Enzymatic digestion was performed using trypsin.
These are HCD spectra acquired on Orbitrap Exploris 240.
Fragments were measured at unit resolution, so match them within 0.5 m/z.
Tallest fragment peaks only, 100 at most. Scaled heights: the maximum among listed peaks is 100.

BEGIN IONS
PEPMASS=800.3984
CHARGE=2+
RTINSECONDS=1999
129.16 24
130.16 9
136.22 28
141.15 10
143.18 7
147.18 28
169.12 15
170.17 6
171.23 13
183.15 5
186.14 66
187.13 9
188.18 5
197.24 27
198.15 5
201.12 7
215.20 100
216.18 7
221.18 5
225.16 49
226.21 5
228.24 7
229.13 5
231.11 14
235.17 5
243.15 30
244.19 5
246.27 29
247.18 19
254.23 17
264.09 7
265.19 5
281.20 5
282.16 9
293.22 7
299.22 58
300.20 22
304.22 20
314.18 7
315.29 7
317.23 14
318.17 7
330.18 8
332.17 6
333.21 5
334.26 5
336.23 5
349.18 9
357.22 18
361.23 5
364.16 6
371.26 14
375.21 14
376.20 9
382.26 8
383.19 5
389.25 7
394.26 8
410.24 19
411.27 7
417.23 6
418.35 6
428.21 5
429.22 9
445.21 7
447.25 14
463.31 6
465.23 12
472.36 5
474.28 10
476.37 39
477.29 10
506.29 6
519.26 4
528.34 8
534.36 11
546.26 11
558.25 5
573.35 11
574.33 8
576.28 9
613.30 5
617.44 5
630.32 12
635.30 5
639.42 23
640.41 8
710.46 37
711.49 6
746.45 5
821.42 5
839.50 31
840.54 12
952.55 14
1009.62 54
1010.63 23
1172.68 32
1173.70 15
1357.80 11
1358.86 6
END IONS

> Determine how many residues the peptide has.
Its length is 14 residues.

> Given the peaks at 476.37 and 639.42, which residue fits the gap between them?
The step is 163.05; tyrosine (Y) has residue mass 163.06 and matches it.

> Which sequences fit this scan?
{"ELGQYGLEAYTEVK": "99%"}

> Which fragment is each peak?
215.20 is a(2), 1009.62 is y(9), 225.16 is b(2)-18, 476.37 is y(4), 710.46 is y(6), 1172.68 is y(10), 839.50 is y(7), 243.15 is b(2), 246.27 is y(2), 147.18 is y(1), 136.22 is imm. Y, 129.16 is y(1)-18, 639.42 is y(5), 1010.63 is y(9) iso1, 300.20 is b(3), 410.24 is b(4)-18, 357.22 is y(3)-18, 1173.70 is y(10) iso1, 375.21 is y(3), 952.55 is y(8), 630.32 is b(6)-18, 840.54 is y(7) iso1, 573.35 is b(5)-18, 1357.80 is y(12), 477.29 is y(4) iso1, 282.16 is b(3)-18, 640.41 is y(5) iso1, 228.24 is y(2)-18, 1358.86 is y(12) iso1, 711.49 is y(6) iso1, 821.42 is y(7)-18, 428.21 is b(4)

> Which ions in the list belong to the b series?
b2, b3 and b4.

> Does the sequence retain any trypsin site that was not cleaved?
None present.

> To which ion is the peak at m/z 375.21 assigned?
The ion at m/z 375.21 is y(3), corresponding to the last 3 residues (EVK), charge 1+.